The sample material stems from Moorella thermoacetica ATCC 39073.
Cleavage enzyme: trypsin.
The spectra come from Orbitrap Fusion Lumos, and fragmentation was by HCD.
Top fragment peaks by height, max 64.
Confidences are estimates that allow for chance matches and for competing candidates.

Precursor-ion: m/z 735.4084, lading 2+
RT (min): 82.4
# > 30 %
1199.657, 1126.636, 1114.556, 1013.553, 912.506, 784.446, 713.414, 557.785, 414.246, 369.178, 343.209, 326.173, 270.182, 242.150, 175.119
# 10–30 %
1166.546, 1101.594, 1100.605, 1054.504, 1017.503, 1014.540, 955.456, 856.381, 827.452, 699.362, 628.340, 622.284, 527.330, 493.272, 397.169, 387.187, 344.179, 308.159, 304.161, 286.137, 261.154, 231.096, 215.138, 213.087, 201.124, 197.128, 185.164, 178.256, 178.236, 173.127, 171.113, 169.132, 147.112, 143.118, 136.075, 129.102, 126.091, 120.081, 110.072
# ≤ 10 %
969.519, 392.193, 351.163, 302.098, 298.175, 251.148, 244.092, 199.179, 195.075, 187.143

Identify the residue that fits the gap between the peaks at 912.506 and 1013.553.
Gap 101.047: threonine (T), residue mass 101.048.

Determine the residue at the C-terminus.
Arginine (R)

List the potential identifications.
ETIITQAWLAPAR
Reliability: very high, 99%

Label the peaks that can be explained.
mz,ion
175.12,y1
213.09,b2-H2O
231.10,b2
326.17,b3-H2O
343.21,y3
344.18,b3
414.25,y4
527.33,y5
713.41,y6
784.45,y7
912.51,y8
1013.55,y9
1126.64,y10
Likely interfering peptide: EDGLVVSFTEMNK (2+, m/z 734.85): y1 147.11, y2 261.15, b3 302.10, y5 622.28, y7 856.38, y8 955.46